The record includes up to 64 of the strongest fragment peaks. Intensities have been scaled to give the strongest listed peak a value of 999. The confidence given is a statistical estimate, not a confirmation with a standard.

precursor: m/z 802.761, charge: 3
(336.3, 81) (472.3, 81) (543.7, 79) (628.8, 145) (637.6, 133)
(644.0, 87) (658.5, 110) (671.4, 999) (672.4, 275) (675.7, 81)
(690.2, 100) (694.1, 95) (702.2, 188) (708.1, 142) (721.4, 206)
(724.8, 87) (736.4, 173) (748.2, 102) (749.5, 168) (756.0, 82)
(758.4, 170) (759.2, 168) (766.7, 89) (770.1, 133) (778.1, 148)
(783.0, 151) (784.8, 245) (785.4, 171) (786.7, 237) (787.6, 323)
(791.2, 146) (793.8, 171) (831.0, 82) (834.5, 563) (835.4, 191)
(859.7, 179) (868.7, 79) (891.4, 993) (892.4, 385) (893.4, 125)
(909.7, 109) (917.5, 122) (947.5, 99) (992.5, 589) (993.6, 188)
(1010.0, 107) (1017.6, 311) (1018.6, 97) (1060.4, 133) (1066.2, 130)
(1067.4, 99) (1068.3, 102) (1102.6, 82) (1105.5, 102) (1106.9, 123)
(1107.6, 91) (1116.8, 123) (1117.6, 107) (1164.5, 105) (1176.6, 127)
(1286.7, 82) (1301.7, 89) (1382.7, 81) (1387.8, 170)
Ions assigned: 671.4 y6, 834.5 y7 +Y, 891.4 y8 +G, 992.5 y9 +T, 1105.5 y10 +L, 1176.6 y11 +A, 472.3 b9++, 1117.6 b11 +SS, 1301.7 b13 +LA, 708.1 b14++ +L, 758.4 b15++ +T, 868.7 b17++ +GY, 1066.2 b21++, 1116.8 b22++ +T, 1017.6 y20-H2O++, 749.5 b15-H2O++, 778.1 b16-H2O++, 1107.6 b22-H2O++, 672.4 y6 isotope, 835.4 y7 isotope, 892.4 y8 isotope, 993.6 y9 isotope
Possible identities: {"ILKPMSGESSSLALTGYPQGLTR": "90%"}
PTMs: none | Theoretical neutral mass: 2405.2624 Da | Matched intensity: 52% | Cleavages seen: 10 of 22 | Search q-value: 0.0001 | Precursor neutral mass: 2405.261 Da

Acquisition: Species in the dataset: Bathymodiolus thermophilus and Bathymodiolus azoricus. Conditions of this sample: material: gill tissue. Digestion: trypsin. Fragments were measured at unit resolution, so match them within 0.5 m/z.